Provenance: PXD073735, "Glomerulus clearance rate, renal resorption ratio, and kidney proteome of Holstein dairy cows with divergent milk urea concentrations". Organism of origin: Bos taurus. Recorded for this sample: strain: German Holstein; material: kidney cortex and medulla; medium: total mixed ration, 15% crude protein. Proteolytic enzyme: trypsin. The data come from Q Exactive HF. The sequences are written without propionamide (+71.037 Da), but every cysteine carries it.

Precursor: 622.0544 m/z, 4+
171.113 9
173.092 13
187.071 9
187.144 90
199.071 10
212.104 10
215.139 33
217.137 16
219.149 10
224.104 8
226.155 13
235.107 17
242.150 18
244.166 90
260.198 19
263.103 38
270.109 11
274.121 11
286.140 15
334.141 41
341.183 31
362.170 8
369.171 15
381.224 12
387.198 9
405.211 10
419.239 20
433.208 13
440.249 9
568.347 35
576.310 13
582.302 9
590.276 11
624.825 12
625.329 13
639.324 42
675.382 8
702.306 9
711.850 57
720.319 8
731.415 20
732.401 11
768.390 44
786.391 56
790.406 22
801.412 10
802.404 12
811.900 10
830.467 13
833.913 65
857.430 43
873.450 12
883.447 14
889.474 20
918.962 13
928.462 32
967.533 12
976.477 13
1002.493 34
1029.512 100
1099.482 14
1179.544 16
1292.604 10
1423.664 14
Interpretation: ESAVFDAVMICSGHHVYPNIPK
Match confidence: near certain, 99%
Other possibilities: n/a
Error: -1.8 ppm; Explained intensity: 39%; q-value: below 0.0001; Source protein: Flavin-containing monooxygenase 3 (FMO3, Q8HYJ9); Precursor neutral mass: 2484.188 Da
Peaks accounted for: 199.071 = b2-H2O; 226.155 = y2-H2O; 244.166 = y2; 270.109 = b3-H2O; 286.140 = internal DAV; 334.141 = internal FDA; 362.170 = internal VFD; 369.171 = b4-H2O; 405.211 = internal SAVF; 433.208 = internal AVFD; 568.347 = y5; 624.825 = y11²⁺; 625.329 = y11²⁺ M+1; 702.306 = b7-H2O; 711.850 = y12²⁺; 720.319 = b7; 731.415 = y6; 768.390 = y13²⁺; 830.467 = y7; 833.913 = y14²⁺; 883.447 = y15²⁺; 918.962 = y16²⁺; 967.533 = y8; 976.477 = y17²⁺
Another precursor seems to contribute: TITAAFGYPFR, charge 2, m/z 622.33; its peaks: 215.139 = b2; 419.239 = y3; 582.302 = y4; 639.324 = y5; 786.391 = y6; 857.430 = y7; 928.462 = y8; 1029.512 = y9